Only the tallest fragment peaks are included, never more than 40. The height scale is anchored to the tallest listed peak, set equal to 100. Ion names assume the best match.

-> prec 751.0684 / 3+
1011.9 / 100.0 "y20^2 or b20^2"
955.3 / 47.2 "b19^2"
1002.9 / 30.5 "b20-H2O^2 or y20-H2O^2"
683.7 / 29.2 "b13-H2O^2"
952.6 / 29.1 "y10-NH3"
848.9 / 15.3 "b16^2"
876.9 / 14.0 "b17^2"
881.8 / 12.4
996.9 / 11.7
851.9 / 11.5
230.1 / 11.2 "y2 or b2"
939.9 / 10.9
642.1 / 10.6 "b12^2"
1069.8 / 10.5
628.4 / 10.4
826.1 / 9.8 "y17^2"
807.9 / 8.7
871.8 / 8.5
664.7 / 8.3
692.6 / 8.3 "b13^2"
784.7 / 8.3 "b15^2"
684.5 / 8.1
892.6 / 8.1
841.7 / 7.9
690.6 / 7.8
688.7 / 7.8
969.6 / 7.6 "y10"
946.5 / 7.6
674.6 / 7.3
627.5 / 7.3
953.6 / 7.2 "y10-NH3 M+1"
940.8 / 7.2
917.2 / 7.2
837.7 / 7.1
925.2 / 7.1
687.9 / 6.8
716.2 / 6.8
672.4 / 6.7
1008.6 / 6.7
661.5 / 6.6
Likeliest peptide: NDEELNKLLGGVTIAQGGVLPN - very likely, 90%
Modified residues: none
Formula: C97H163N27O34
Precursor error: -1.0 ppm
Explained intensity: 60%
Cleavages seen: 7 of 21

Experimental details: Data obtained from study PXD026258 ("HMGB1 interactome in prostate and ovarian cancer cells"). Sample species: Homo sapiens. Sample details: material: cancer cells. The protein sample was treated with trypsin for digestion. The fragmentation method was CID, and the measurements were made on LTQ Orbitrap Velos. Fragment tolerance: 0.5 m/z.